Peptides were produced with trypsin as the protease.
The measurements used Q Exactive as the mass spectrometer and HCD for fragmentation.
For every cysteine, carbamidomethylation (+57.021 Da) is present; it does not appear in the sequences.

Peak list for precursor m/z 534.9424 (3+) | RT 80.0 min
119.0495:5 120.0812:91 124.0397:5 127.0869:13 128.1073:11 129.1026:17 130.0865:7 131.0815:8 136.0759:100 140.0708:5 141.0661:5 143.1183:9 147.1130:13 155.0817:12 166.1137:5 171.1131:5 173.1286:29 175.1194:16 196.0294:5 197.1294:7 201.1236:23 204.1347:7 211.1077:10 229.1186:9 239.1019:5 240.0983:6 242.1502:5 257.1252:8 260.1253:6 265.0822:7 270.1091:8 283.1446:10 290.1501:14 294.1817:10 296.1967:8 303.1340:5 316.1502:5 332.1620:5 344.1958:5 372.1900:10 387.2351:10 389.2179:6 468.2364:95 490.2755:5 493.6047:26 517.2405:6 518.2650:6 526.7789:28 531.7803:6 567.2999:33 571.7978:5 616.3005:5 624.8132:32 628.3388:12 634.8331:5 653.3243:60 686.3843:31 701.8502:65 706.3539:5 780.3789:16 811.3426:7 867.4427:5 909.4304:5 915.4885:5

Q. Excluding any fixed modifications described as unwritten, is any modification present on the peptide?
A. Yes, modified as follows: deamidation on N5.

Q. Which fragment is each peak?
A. 468.24 y13^3, 701.85 y13^2, 653.32 y12^2, 567.30 y10^2, 624.81 y11^2, 173.13 a2, 201.12 b2, 175.12 y1, 387.24 y6^2, 270.11 int(PGN(+0.98)), 531.78 y9^2, 166.11 y2^2, 616.30 y11-NH3^2

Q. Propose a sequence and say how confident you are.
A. VTPGN(+0.98)ASSDTIVERR, almost certain, 99%